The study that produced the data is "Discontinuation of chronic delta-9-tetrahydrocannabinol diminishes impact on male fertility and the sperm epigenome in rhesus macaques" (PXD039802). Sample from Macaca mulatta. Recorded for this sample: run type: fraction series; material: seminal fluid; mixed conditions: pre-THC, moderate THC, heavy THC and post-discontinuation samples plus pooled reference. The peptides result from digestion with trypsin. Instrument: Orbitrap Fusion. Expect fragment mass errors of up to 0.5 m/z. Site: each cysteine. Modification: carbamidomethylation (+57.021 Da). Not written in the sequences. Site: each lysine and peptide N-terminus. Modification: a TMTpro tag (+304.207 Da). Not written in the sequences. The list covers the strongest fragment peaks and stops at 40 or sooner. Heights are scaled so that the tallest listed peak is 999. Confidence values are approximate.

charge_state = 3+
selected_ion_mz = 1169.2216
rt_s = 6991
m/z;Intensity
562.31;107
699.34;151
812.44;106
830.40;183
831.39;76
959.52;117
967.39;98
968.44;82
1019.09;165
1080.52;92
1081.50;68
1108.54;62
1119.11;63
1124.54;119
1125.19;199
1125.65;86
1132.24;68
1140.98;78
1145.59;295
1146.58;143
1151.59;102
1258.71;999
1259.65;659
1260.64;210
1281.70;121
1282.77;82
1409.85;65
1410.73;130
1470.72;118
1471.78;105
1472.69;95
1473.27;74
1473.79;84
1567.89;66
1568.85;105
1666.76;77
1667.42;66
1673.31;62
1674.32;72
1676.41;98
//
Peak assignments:
b7	1258.71
b7 isotope	1259.65
b6	1145.59
y7	830.40
y6	699.34
b6 isotope	1146.58
y11	1281.70
y20(2+)	1124.54
b9	1470.72
b5	959.52
y5	562.31
b4	812.44
b9 isotope	1471.78
y10-17	1151.59
y11 isotope	1282.77
b26(2+)	1666.76
y7 isotope	831.39
y14	1567.89
y12	1409.85
ID: MCSEFWLPDTFGYSAQLPQIMHGCGIR
Match probability: 99%
Next best: nothing close
Chemical formula: C150[13C]7H234N38[15N]2O43S4
Theoretical neutral mass: 3504.6412 Da
Precursor error: +0.5 ppm
Explained intensity: 64%
Bonds covered: 12 of 26
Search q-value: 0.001
Protein match: Alpha-mannosidase 2C1 (MAN2C1, I0FGW0)
Observed mass: 3504.643 Da